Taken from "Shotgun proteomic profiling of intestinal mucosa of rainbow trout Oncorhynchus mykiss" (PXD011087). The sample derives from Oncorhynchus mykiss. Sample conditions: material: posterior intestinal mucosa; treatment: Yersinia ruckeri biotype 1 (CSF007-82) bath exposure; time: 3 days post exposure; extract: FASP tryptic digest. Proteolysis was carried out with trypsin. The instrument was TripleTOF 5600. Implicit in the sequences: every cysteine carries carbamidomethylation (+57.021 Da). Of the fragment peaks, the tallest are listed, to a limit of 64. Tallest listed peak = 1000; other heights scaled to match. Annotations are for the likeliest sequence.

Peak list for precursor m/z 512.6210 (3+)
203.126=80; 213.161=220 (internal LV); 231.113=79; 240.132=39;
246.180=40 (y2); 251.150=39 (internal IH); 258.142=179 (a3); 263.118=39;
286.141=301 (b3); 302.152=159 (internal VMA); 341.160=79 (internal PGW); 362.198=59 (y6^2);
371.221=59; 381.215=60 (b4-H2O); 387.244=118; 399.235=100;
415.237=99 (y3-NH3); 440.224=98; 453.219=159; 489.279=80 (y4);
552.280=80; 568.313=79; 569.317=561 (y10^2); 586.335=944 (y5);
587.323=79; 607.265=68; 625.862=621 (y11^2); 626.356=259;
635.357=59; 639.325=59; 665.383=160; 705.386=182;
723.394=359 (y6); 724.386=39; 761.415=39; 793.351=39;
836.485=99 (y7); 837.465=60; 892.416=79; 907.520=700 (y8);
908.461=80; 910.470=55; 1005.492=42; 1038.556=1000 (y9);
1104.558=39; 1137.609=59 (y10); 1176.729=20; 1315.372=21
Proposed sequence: DGILVMAIHPGWVK
Reliability: confident
Precursor mass error: +5.3 ppm
Matched intensity: 71%
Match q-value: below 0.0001
Protein match: Zgc:158868 (zgc:158868, A0A060WUA4)
Location: 210-223
Species: Oncorhynchus mykiss
Residues whose order the peaks leave open: D1-I3, G11-W12, V13-K14